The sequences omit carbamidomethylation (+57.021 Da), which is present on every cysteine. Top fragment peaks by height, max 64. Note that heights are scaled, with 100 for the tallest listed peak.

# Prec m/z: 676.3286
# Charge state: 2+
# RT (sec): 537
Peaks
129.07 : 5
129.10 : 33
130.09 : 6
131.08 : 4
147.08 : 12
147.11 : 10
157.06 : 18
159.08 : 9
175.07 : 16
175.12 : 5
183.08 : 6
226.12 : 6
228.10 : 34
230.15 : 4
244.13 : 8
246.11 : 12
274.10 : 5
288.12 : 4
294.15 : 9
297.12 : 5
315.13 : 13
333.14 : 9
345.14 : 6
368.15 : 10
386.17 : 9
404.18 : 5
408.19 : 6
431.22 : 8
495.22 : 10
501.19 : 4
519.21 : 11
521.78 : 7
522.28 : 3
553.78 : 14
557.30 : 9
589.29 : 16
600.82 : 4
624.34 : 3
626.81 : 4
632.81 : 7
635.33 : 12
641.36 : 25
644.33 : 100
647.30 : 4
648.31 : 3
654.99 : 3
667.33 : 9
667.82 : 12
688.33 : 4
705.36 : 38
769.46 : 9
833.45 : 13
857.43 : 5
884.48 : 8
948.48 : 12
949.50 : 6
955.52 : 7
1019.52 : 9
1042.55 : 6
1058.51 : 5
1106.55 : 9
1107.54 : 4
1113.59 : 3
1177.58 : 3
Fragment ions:
147.11	y1 +K
294.15	y2 +M[Oxidation]
408.19	y3 +N
495.22	y4 +S
705.36	y6 +PL
833.45	y7 +K
948.48	y8 +D
1019.52	y9 +A
1106.55	y10 +S
553.78	y10²⁺
1177.58	y11 +A
589.29	y11²⁺
632.81	y12²⁺ +S
175.07	b2 +SS
246.11	b3 +A
333.14	b4 +S
404.18	b5 +A
519.21	b6 +D
647.30	b7 +K
857.43	b9 +PL
1058.51	b11 +SN
129.10	y1-H2O
130.09	y1-NH3
230.15	y2-CH4SO
431.22	y4-CH4SO
641.36	y6-CH4SO
688.33	y6-NH3
769.46	y7-CH4SO
884.48	y8-CH4SO
955.52	y9-CH4SO
1042.55	y10-CH4SO
521.78	y10-CH4SO²⁺
557.30	y11-CH4SO²⁺
600.82	y12-CH4SO²⁺
157.06	b2-H2O
228.10	b3-H2O
315.13	b4-H2O
386.17	b5-H2O
501.19	b6-H2O
147.08	a2
644.33	prec-CH4SO²⁺
667.33	prec-H2O²⁺
667.82	prec-NH3²⁺
131.08	int. SA-CO
159.08	int. SA
244.13	int. DK
274.10	int. SAD
345.14	int. ASAD
First choice: SSASADKPLSNM[Oxidation]K (99%)
Mods: oxidation on M12
Calculated mass: 1350.6449 Da
Error: -1.7 ppm
From protein: Poly [ADP-ribose] polymerase 1 (PARP1, P09874)
Observed mass: 1350.643 Da
Order not fixed by the main ion series: P8-L9

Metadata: The analysed material came from Homo sapiens. Experimental condition: method: label-free. Fragmentation was done with HCD.